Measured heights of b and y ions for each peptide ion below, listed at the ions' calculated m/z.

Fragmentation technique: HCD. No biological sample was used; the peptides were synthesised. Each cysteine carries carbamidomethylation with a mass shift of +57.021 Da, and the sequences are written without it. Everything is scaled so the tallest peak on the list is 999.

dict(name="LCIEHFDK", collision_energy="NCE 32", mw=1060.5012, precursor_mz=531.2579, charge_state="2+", peakList=[(788.394, 999, "y(6)"), (274.122, 656, "b(2)"), (948.424, 574, "y(7)"), (474.716, 560, "y(7)^2"), (675.310, 420, "y(5)"), (546.267, 399, "y(4)"), (409.208, 231, "y(3)"), (147.113, 170, "y(1)"), (262.140, 132, "y(2)"), (915.403, 86, "b(7)"), (653.308, 50, "b(5)"), (387.206, 47, "b(3)"), (800.376, 39, "b(6)"), (394.701, 32, "y(6)^2"), (516.249, 27, "b(4)")])

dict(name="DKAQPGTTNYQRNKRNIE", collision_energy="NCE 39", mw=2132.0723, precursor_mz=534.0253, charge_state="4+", peakList=[(718.374, 999, "y(11)^2"), (667.850, 981, "y(10)^2"), (148.060, 700, "y(1)"), (797.408, 652, "y(13)^2"), (443.225, 560, "b(4)"), (610.828, 532, "y(9)^2"), (768.898, 508, "y(12)^2"), (845.935, 269, "y(14)^2"), (529.297, 269, "y(8)^2"), (244.129, 269, "b(2)"), (315.166, 190, "b(3)"), (564.292, 182, "y(14)^3"), (597.299, 162, "b(6)"), (673.356, 121, "y(17)^3"), (531.289, 113, "y(4)"), (465.267, 71, "y(7)^2"), (261.145, 44, "y(2)")])

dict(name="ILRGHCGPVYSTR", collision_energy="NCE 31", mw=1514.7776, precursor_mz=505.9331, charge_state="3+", peakList=[(526.262, 999, "y(4)"), (722.383, 716, "y(6)"), (577.357, 713, "b(5)"), (397.708, 628, "b(7)^2"), (779.405, 512, "y(7)"), (701.854, 447, "y(12)^2"), (625.330, 381, "y(5)"), (645.312, 369, "y(11)^2"), (361.695, 364, "y(6)^2"), (794.409, 305, "b(7)"), (363.199, 259, "y(3)"), (289.182, 232, "b(5)^2"), (369.197, 219, "b(6)^2"), (175.119, 158, "y(1)"), (495.769, 148, "b(9)^2"), (446.235, 133, "b(8)^2"), (470.221, 118, "y(8)^2"), (939.435, 95, "y(8)"), (737.388, 87, "b(6)"), (620.816, 62, "b(11)^2"), (390.206, 57, "y(7)^2"), (276.167, 24, "y(2)"), (383.277, 24, "b(3)"), (440.298, 20, "b(4)"), (990.530, 16, "b(9)")])

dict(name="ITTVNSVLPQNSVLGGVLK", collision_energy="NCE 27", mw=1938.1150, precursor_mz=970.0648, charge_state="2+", peakList=[(1111.647, 999, "y(11)"), (1224.731, 438, "y(12)"), (1524.874, 109, "y(15)"), (473.308, 102, "y(5)"), (1410.832, 78, "y(14)"), (1323.799, 76, "y(13)"), (715.398, 72, "b(7)"), (586.392, 70, "y(6)"), (260.197, 62, "y(2)"), (147.113, 45, "y(1)"), (215.139, 31, "b(2)"), (415.255, 30, "b(4)"), (316.187, 29, "b(3)"), (886.536, 27, "y(9)"), (616.330, 23, "b(6)"), (812.475, 22, "y(16)^2")])

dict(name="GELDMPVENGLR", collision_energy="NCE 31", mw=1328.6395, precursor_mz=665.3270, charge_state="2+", peakList=[(784.431, 999, "y(7)"), (1030.499, 218, "y(9)"), (187.071, 198, "b(2)"), (915.472, 188, "y(8)"), (392.719, 109, "y(7)^2"), (415.182, 88, "b(4)"), (459.267, 70, "y(4)"), (588.310, 70, "y(5)"), (300.155, 61, "b(3)"), (687.378, 58, "y(6)"), (458.239, 49, "y(8)^2"), (1143.583, 44, "y(10)"), (546.223, 38, "b(5)"), (175.119, 23, "y(1)"), (345.224, 20, "y(3)"), (288.203, 5, "y(2)"), (643.276, 4, "b(6)")])

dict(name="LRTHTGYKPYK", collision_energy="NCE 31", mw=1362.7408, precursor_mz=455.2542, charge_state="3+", peakList=[(147.113, 999, "y(1)"), (508.299, 945, "b(4)"), (407.229, 905, "y(3)"), (609.325, 641, "b(10)^2"), (254.653, 519, "b(4)^2"), (755.409, 447, "y(6)"), (428.732, 439, "y(7)^2"), (527.793, 436, "b(9)^2"), (305.177, 436, "b(5)^2"), (479.267, 381, "b(8)^2"), (856.456, 281, "y(7)"), (829.432, 248, "b(7)"), (310.176, 218, "y(2)"), (333.688, 201, "b(6)^2"), (957.526, 185, "b(8)"), (378.208, 136, "y(6)^2"), (698.387, 126, "y(5)"), (666.368, 103, "b(6)"), (186.124, 97, "b(3)^2"), (497.261, 96, "y(8)^2")])

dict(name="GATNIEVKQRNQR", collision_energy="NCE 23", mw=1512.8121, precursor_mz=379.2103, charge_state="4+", peakList=[(462.592, 999, "y(11)^3"), (585.839, 371, "y(9)^2"), (529.297, 356, "y(8)^2"), (428.909, 221, "y(10)^3"), (310.186, 150, "y(7)^3"), (464.775, 148, "y(7)^2"), (129.066, 110, "b(2)"), (390.895, 99, "y(9)^3"), (642.860, 94, "y(10)^2"), (415.241, 80, "y(6)^2"), (351.194, 49, "y(5)^2"), (486.271, 27, "y(12)^3"), (417.220, 10, "y(3)"), (230.114, 10, "b(3)"), (175.119, 9, "y(1)"), (353.200, 7, "y(8)^3"), (303.178, 5, "y(2)"), (277.163, 5, "y(6)^3"), (287.164, 4, "y(4)^2"), (407.227, 3, "b(8)^2"), (447.241, 2, "b(12)^3")])

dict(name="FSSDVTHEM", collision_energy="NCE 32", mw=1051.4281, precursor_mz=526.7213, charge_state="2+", peakList=[(416.160, 999, "y(3)"), (818.335, 883, "y(7)"), (905.367, 692, "y(8)"), (517.208, 619, "y(4)"), (235.108, 513, "b(2)"), (616.276, 289, "y(5)"), (731.303, 267, "y(6)"), (150.058, 154, "y(1)"), (437.167, 78, "b(4)"), (774.342, 31, "b(7)"), (279.101, 30, "y(2)"), (903.384, 19, "b(8)"), (409.671, 13, "y(7)^2"), (259.107, 12, "y(4)^2"), (308.642, 10, "y(5)^2"), (387.674, 7, "b(7)^2")])

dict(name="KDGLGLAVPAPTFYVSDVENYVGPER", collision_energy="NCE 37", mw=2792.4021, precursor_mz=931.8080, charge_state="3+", peakList=[(458.236, 999, "y(4)"), (754.446, 780, "b(8)"), (1264.580, 616, "y(11)"), (963.453, 444, "y(8)"), (922.536, 396, "b(10)"), (834.410, 351, "y(7)"), (1062.521, 335, "y(9)"), (557.304, 318, "y(5)"), (175.119, 314, "y(1)"), (655.377, 242, "b(7)"), (401.214, 228, "y(3)"), (1177.548, 213, "y(10)"), (1363.649, 199, "y(12)"), (720.367, 191, "y(6)"), (584.340, 170, "b(6)"), (1267.704, 120, "b(13)"), (1120.636, 109, "b(12)"), (1526.712, 97, "y(13)"), (244.129, 91, "b(2)"), (471.256, 53, "b(5)"), (414.235, 51, "b(4)"), (1430.768, 43, "b(14)"), (634.356, 33, "b(13)^2"), (301.151, 31, "b(3)"), (851.499, 29, "b(9)"), (426.253, 27, "b(9)^2"), (461.771, 27, "b(10)^2"), (1673.781, 26, "y(14)"), (560.822, 24, "b(12)^2"), (715.888, 22, "b(14)^2"), (510.298, 22, "b(11)^2"), (304.162, 19, "y(2)"), (1190.595, 11, "y(22)^2"), (377.727, 10, "b(8)^2"), (1529.836, 10, "b(15)"), (936.444, 10, "y(16)^2"), (1731.895, 9, "b(17)"), (1020.489, 9, "y(18)^2"), (866.451, 8, "b(17)^2")])

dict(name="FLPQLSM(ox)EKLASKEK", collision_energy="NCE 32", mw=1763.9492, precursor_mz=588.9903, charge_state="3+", peakList=[(752.906, 999, "y(13)^2"), (640.350, 253, "y(11)^2"), (261.160, 202, "b(2)"), (704.379, 146, "y(12)^2"), (562.320, 118, "y(5)"), (675.404, 86, "y(6)"), (583.808, 77, "y(10)^2"), (147.113, 76, "y(1)"), (276.155, 68, "y(2)"), (491.282, 59, "y(4)"), (1166.609, 43, "y(10)"), (1279.693, 41, "y(11)"), (540.292, 35, "y(9)^2"), (803.499, 24, "y(7)"), (404.250, 22, "y(3)"), (745.408, 20, "b(13)^2"), (932.541, 19, "y(8)"), (338.205, 15, "y(6)^2"), (599.355, 15, "b(5)"), (809.448, 12, "y(14)^2"), (1079.577, 10, "y(9)"), (402.253, 10, "y(7)^2"), (686.387, 9, "b(6)"), (486.271, 7, "b(4)"), (681.360, 5, "b(12)^2")])

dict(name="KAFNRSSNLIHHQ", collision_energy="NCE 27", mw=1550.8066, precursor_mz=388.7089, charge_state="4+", peakList=[(421.194, 999, "y(3)"), (453.233, 905, "b(8)^2"), (147.076, 737, "y(1)"), (284.135, 540, "y(2)"), (509.775, 464, "b(9)^2"), (475.244, 346, "y(12)^3"), (534.278, 318, "y(4)"), (603.310, 232, "y(10)^2"), (451.565, 157, "y(11)^3"), (634.847, 156, "b(11)^2"), (676.845, 111, "y(11)^2"), (267.643, 105, "y(4)^2"), (324.185, 93, "y(5)^2"), (1131.627, 64, "b(10)"), (211.101, 50, "y(3)^2")])

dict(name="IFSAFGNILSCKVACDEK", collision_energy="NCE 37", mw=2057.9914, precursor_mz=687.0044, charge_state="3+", peakList=[(147.113, 999, "y(1)"), (261.160, 794, "b(2)"), (1096.476, 782, "y(9)"), (622.250, 731, "y(5)"), (1209.560, 584, "y(10)"), (551.213, 536, "y(4)"), (721.319, 404, "y(6)"), (747.358, 391, "y(13)^2"), (849.413, 320, "y(7)"), (276.155, 312, "y(2)"), (1009.444, 307, "y(8)"), (348.192, 242, "b(3)"), (899.927, 229, "y(16)^2"), (391.182, 207, "y(3)"), (605.284, 191, "y(10)^2")])

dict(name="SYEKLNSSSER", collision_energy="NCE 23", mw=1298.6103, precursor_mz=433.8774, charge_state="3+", peakList=[(525.265, 999, "y(9)^2"), (606.796, 179, "y(10)^2"), (251.103, 133, "b(2)"), (391.194, 100, "y(3)"), (460.743, 95, "y(8)^2"), (478.226, 84, "y(4)"), (565.258, 76, "y(5)"), (792.385, 68, "y(7)"), (679.301, 49, "y(6)"), (508.240, 25, "b(4)"), (735.367, 15, "b(6)"), (175.119, 15, "y(1)"), (283.132, 13, "y(5)^2"), (411.703, 13, "b(7)^2"), (368.187, 12, "b(6)^2"), (239.616, 12, "y(4)^2"), (304.162, 11, "y(2)"), (621.324, 11, "b(5)"), (822.399, 10, "b(7)"), (498.735, 10, "b(9)^2"), (380.145, 9, "b(3)"), (340.154, 5, "y(6)^2"), (196.100, 4, "y(3)^2"), (455.219, 3, "b(8)^2"), (920.480, 3, "y(8)"), (396.696, 1, "y(7)^2")])

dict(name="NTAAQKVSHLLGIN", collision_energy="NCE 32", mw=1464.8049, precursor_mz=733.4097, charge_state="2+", peakList=[(216.098, 999, "b(2)"), (469.246, 743, "b(9)^2"), (610.841, 731, "b(12)^2"), (525.788, 510, "b(10)^2"), (133.061, 423, "y(1)"), (287.135, 376, "b(3)"), (358.172, 293, "b(4)"), (1050.569, 226, "b(10)"), (582.330, 204, "b(11)^2"), (246.145, 189, "y(2)"), (937.485, 182, "b(9)"), (416.250, 168, "y(4)"), (980.589, 166, "y(9)"), (1179.684, 161, "y(11)"), (667.383, 148, "b(13)^2"), (1163.653, 138, "b(11)"), (800.426, 125, "b(8)"), (713.394, 123, "b(7)"), (753.425, 119, "y(7)"), (1250.722, 102, "y(12)"), (486.231, 100, "b(5)"), (666.393, 93, "y(6)"), (676.388, 92, "y(13)^2"), (625.864, 89, "y(12)^2"), (1220.675, 89, "b(12)"), (1108.647, 88, "y(10)"), (852.494, 79, "y(8)"), (303.166, 74, "y(3)"), (529.334, 57, "y(5)"), (590.346, 53, "y(11)^2"), (614.326, 33, "b(6)")])